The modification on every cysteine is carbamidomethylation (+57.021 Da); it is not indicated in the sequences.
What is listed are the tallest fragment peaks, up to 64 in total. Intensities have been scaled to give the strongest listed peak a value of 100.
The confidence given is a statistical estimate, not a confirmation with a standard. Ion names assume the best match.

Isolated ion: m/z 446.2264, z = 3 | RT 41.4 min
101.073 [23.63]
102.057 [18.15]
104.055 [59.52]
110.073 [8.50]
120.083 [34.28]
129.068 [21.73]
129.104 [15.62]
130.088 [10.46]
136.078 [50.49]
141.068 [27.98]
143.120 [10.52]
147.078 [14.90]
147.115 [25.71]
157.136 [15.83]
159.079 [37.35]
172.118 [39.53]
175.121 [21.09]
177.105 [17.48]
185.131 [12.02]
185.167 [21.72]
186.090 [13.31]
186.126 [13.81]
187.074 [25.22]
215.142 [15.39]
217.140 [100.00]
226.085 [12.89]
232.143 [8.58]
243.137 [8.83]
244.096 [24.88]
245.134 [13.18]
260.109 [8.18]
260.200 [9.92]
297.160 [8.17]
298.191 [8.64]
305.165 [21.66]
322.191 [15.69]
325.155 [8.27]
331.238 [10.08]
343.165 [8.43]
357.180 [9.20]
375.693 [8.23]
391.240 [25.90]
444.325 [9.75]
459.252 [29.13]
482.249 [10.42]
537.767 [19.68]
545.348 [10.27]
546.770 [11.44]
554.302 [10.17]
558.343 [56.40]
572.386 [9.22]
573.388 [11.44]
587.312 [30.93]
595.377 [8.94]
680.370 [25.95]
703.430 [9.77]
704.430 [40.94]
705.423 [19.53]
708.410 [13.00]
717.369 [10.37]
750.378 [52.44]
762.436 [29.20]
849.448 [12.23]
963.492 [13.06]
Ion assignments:
175.121,y1 +R
322.191,y2 +F
459.252,y3 +H
587.312,y4 +Q
750.378,y5 +Y
375.693,y5++
849.448,y6 +V
963.492,y7 +N
482.249,y7++
546.770,y8++ +E
245.134,b2 +MI
305.165,y2-NH3
537.767,y8-H2O++
217.140,a2
325.155,int ENV-H2O
343.165,int ENV
357.180,int IEN
101.073,immonium Q
102.057,immonium E
104.055,immonium M
110.073,immonium H
120.083,immonium F
136.078,immonium Y
Likeliest peptide: MIENVYQHFR (99%)
Modifications: none; Elemental formula: C60H89N17O16S; Intensity explained: 44%; Cleavages seen: 8 of 9; Neutral mass: 1335.657 Da; Residues whose order the peaks leave open: M1-I2

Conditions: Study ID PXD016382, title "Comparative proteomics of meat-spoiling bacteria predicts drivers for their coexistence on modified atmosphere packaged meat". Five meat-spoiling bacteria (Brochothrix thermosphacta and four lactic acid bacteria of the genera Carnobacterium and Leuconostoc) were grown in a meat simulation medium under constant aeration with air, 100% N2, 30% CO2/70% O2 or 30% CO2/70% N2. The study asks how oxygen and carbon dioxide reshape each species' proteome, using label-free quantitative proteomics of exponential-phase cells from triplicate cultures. Conditions of this sample: material: bacterial cells; medium: meat simulation medium; time: exponential growth phase. Digestion was done with trypsin. Precursors were fragmented using HCD; instrument: Q Exactive HF-X.